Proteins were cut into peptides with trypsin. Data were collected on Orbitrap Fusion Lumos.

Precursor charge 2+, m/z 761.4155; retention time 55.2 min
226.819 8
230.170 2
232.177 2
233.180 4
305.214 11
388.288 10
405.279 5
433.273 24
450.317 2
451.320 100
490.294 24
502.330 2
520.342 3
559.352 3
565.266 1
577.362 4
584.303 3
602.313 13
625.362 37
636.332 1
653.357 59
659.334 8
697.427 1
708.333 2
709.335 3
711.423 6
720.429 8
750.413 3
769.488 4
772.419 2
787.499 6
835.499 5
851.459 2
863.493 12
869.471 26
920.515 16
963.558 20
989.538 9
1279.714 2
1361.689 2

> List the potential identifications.
[TMTpro]-QGYPIGC[Trioxidation]K[TMTpro]
Assignment confidence: 0.90

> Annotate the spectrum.
305.214 (tag ion), 405.279 (a1), 433.273 (b1), 451.320 (y1), 490.294 (b2), 584.303 (y2-H2O), 602.313 (y2), 625.362 (a3), 636.332 (b3-NH3), 653.357 (b3), 659.334 (y3), 750.413 (b4), 772.419 (y4), 835.499 (a5), 863.493 (b5), 869.471 (y5), 920.515 (b6)